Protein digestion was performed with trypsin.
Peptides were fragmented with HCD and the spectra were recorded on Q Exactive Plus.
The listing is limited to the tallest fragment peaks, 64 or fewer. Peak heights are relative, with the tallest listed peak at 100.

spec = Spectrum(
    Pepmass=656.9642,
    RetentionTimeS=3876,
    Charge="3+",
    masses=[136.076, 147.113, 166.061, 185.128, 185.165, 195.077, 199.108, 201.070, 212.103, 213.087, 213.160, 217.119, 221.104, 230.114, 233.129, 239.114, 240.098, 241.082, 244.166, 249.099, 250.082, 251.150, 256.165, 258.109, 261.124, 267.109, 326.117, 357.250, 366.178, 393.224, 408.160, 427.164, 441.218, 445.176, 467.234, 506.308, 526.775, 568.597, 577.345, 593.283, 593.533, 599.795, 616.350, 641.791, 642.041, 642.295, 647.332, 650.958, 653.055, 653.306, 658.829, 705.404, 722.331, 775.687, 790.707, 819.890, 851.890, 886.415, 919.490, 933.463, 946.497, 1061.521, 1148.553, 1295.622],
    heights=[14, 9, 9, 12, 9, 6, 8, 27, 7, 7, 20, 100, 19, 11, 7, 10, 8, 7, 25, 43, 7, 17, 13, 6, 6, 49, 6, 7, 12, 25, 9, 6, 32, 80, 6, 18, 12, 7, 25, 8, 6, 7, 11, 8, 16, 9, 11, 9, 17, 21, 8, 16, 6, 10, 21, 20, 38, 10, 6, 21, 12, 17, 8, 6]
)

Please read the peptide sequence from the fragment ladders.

Given a precursor m/z of 656.9642 and a charge of 3+, the neutral mass equals 1967.871 Da.

The y ladder begins at 19.018 (water plus a proton) and is read from the C-terminus:
y1 185.128: +166.110 = R(+10.01)
y2 256.165: +71.037 = A
y3 393.224: +137.059 = H
y4 506.308: +113.084 = L/I
y5 577.345: +71.037 = A
y6 705.404: +128.059 = Q
y7 933.463: +228.059 = C(+125.05)
y8 1061.521: +128.058 = Q
y9 1148.553: +87.032 = S
y10 1295.622: +147.069 = F
Final y -> MH+: 673.26 = a gap, left open

These singly charged ions give only part of the sequence: [673.26]FSQC[+125.0477]QALHAR[+10.0083]. Read L as L or I.

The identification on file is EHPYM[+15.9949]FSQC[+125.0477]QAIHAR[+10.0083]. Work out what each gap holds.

EHPYM[+15.9949] accounts for the 673.26 gap (calc. 673.253).
Its calculated mass is 1967.865 Da, and the precursor gives 1967.871.

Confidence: very strong
Marked peaks:
267.109,b_2
249.099,b_2-18
851.890,y_13^2+
393.224,y_3
577.345,y_5
933.463,y_7
819.890,y_13-64^2+
506.308,y_4
1061.521,y_8
705.404,y_6
136.076,imm Y
256.165,y_2
185.128,y_1
239.114,a_2
650.958,prec-18^3+
408.160,internal PYM[+15.9949]
1148.553,y_9
1295.622,y_10
467.234,y_7^2+